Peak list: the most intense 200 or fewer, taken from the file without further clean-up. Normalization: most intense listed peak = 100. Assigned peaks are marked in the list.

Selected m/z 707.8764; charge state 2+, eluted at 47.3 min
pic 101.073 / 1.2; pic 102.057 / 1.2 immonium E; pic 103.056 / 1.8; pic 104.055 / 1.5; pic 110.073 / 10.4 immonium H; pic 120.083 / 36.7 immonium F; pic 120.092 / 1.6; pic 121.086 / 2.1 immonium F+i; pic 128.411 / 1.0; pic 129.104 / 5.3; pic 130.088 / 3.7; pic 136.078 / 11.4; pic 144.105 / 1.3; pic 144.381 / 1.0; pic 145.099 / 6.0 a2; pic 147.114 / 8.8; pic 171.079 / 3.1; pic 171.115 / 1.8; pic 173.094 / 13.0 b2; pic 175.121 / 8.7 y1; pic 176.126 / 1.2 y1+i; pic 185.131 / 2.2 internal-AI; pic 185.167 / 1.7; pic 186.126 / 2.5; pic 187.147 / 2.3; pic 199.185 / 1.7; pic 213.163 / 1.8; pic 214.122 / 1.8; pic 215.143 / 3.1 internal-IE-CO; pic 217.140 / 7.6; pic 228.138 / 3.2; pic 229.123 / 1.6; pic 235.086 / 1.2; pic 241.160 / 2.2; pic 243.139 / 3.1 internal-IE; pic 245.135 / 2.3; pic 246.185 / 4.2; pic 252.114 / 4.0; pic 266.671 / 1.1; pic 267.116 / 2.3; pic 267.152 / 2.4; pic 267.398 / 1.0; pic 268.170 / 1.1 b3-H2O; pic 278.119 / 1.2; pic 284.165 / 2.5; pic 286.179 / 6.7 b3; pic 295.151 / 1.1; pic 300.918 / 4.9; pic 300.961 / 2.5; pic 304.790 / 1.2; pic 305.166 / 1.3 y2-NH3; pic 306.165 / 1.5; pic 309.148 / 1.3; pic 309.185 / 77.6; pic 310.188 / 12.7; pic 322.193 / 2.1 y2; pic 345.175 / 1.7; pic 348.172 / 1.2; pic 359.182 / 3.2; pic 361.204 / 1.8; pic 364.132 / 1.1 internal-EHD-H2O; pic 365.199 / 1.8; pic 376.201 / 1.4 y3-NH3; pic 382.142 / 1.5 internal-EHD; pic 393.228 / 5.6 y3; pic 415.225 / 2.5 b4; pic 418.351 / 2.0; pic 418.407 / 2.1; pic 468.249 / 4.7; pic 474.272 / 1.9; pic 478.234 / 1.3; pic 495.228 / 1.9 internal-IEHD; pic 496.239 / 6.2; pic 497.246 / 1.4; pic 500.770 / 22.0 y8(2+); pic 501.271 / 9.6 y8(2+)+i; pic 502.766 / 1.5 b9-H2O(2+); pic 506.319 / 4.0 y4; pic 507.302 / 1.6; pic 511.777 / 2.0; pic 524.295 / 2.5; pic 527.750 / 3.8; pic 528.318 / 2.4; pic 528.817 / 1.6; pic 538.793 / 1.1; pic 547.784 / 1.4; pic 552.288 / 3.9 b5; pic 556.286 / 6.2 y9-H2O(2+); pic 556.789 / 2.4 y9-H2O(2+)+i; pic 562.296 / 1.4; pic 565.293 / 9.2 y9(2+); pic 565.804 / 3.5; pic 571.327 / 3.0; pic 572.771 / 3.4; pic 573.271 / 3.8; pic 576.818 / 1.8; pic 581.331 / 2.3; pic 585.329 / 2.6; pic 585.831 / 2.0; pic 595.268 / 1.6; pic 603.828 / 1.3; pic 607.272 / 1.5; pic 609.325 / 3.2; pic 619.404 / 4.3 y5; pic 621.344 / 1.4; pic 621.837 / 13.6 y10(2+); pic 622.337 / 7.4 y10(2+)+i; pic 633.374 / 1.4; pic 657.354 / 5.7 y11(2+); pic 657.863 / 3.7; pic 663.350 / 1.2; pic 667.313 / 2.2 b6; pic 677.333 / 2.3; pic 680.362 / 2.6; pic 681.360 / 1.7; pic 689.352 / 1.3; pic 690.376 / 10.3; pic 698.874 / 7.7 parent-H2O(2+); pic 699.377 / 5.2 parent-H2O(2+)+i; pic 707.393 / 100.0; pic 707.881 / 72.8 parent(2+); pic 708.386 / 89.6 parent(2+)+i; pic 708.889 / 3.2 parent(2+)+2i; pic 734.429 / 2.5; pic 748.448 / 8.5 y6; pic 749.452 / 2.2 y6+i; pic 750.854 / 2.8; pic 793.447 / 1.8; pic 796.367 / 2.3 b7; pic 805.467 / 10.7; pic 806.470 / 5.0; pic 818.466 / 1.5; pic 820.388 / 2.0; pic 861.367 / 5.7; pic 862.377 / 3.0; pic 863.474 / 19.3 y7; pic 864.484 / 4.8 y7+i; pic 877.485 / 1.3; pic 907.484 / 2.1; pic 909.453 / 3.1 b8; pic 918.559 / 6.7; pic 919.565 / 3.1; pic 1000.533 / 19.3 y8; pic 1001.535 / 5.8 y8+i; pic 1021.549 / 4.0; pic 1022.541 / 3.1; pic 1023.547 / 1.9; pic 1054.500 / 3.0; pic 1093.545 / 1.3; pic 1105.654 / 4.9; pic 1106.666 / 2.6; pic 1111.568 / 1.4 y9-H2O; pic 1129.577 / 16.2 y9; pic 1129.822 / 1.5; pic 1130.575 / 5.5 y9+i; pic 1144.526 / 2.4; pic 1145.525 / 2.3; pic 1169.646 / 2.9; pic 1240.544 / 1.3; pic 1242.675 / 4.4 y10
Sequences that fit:
1. TAIEHDELLAFR (0.99)
Modified residues: none; Precursor error: +9.2 ppm; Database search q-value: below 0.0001; Source protein: Queuine tRNA-ribosyltransferase (tgt, A0A9Q3SZ63); Protein positions: 377-388; Observed mass: 1413.738 Da
Another precursor seems to contribute: MINHIALNNFVK [z=2] - y1 147.114, b2 245.135, y2 246.185, b3 359.182, b4 496.239, y4 507.302, b5 609.325, y5 621.344, b6 680.362, y6 734.429, b7 793.447, y7 805.467, y8 918.559

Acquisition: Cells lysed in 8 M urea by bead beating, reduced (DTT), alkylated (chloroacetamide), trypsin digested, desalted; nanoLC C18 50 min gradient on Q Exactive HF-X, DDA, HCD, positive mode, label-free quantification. Experimental condition: material: bacterial cells; medium: meat simulation medium; time: exponential growth phase. Digestion enzyme: trypsin. These are HCD spectra acquired on Q Exactive HF-X.